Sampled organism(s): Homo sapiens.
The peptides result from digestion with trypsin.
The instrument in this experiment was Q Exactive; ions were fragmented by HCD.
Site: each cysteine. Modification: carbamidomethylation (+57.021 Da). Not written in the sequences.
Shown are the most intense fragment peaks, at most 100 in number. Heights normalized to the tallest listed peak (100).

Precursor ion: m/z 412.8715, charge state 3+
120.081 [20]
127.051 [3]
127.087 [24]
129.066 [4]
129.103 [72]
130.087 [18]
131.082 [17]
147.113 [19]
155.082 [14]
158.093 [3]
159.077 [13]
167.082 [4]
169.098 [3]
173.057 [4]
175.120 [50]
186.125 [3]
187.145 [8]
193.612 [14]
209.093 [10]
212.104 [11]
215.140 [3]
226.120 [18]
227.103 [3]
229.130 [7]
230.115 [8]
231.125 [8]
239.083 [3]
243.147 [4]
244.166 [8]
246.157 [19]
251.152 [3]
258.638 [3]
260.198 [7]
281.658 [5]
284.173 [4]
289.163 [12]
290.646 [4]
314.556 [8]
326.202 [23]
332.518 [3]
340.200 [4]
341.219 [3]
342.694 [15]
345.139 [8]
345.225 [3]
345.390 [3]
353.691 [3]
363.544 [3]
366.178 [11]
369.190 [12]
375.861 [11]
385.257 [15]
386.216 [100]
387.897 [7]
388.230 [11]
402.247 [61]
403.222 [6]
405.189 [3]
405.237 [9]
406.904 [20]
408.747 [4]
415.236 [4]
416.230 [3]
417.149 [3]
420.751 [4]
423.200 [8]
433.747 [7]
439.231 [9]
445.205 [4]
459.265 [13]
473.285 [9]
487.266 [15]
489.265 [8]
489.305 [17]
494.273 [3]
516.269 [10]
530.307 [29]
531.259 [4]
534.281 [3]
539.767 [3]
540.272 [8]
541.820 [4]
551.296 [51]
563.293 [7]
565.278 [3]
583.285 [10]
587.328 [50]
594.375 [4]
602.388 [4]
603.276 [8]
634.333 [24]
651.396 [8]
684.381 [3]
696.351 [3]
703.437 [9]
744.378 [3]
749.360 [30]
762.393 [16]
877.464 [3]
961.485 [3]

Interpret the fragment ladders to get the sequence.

The precursor m/z of 412.8715 at charge 3+ translates to a neutral mass of 1235.593 Da.

y series from the C-terminal end, starting value H2O + H+ (19.018):
y1 175.120: +156.102 = R
y2 289.163: +114.043 = N
y3 386.216: +97.053 = P
y4 487.266: +101.050 = T
y5 634.333: +147.067 = F
y6 749.360: +115.027 = D
y7 877.464: +128.104 = K
MH+ minus the last y ion: 359.14 = a gap, left open

b series read N-terminus first; origin at a proton (1.007):
b2 159.077: +158.070 = a gap that fits A + S, or G + T (order open)
b ion 603.276: +444.199 = a gap, left open

b 159.077 plus y 877.464 differs from the neutral mass plus two protons by 201.07 = a gap that fits N + S (order open)

These singly charged ions give only part of the sequence: [gap 158.070][gap 201.07]KDFTPNR.

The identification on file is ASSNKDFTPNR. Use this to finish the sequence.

158.070 Da is AS, whose residues add up to 158.069.
201.07 Da is SN, whose residues add up to 201.075.
Calculated mass 1235.589 Da; observed 1235.593 Da.

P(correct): 99%
Peak labels: 120.081 (immonium F), 131.082 (a(2)), 158.093 (y(1)-NH3), 159.077 (b(2)), 175.120 (y(1)), 193.612 (y(3)^2+), 289.163 (y(2)), 366.178 (y(6)-H2O^2+), 369.190 (y(3)-NH3), 386.216 (y(3)), 439.231 (y(7)^2+), 445.205 (internal SNKD), 487.266 (y(4)), 531.259 (y(9)-NH3^2+), 539.767 (y(9)^2+), 583.285 (y(10)^2+), 603.276 (b(6)), 634.333 (y(5)), 749.360 (y(6)), 877.464 (y(7))